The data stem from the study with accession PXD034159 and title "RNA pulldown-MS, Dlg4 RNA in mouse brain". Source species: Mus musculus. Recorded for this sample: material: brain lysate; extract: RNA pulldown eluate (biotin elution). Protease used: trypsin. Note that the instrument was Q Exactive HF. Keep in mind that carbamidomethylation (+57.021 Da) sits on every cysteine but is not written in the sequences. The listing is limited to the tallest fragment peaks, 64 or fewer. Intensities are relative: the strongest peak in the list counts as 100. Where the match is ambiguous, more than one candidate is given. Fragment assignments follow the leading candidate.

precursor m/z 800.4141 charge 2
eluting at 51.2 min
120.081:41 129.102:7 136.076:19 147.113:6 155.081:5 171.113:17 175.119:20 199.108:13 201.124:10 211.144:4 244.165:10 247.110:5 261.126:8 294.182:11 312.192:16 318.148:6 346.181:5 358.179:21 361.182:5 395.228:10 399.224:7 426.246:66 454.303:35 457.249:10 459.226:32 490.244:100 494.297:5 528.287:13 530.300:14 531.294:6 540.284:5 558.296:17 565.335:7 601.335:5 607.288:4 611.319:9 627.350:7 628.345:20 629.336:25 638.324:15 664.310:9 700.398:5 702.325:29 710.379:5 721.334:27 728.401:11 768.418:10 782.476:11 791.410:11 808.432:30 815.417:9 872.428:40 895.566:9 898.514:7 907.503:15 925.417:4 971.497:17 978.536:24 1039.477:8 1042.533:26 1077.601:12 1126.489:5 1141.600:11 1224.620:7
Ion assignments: 171.113 [a2]; 175.119 [y1]; 199.108 [b2]; 211.144 [internal PL]; 247.110 [internal M(ox)V]; 261.126 [internal LM(ox)]; 294.182 [b3-H2O]; 312.192 [b3]; 318.148 [internal M(ox)VA]; 358.179 [internal PLM(ox)]; 395.228 [b4-CH4SO]; 426.246 [y4-CH4SO]; 457.249 [internal PLM(ox)V]; 459.226 [b4]; 490.244 [y4]; 494.297 [b5-CH4SO]; 528.287 [internal PLM(ox)VA]; 530.300 [a5]; 540.284 [b5-H2O]; 558.296 [b5]; 565.335 [b6-CH4SO]; 601.335 [a6]; 611.319 [b6-H2O]; 627.350 [internal PLM(ox)VAV]; 629.336 [b6]; 638.324 [y6-CH4SO]; 702.325 [y6]; 728.401 [b7]; 768.418 [parent-CH4SO^2+]; 791.410 [parent-H2O^2+]; 808.432 [y8-CH4SO]; 872.428 [y8]; 898.514 [b9]; 907.503 [y9-CH4SO]; 971.497 [y9]; 978.536 [y10-CH4SO]; 1042.533 [y10]; 1077.601 [y11-CH4SO]; 1141.600 [y11]
Match: TPLM(ox)VAVGLPDPAM(ox)R - secure, 99%
Precursor mass error: -1.5 ppm
Share of listed intensity explained: 72%
Bonds covered: 9 of 14
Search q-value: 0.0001
Source protein: Ankyrin repeat domain-containing protein 63 (Ankrd63, A2ARS0)
Residues: 49-63
Order not fixed by the main ion series: T1-P2, G8-L9, P10-D11, P12-M14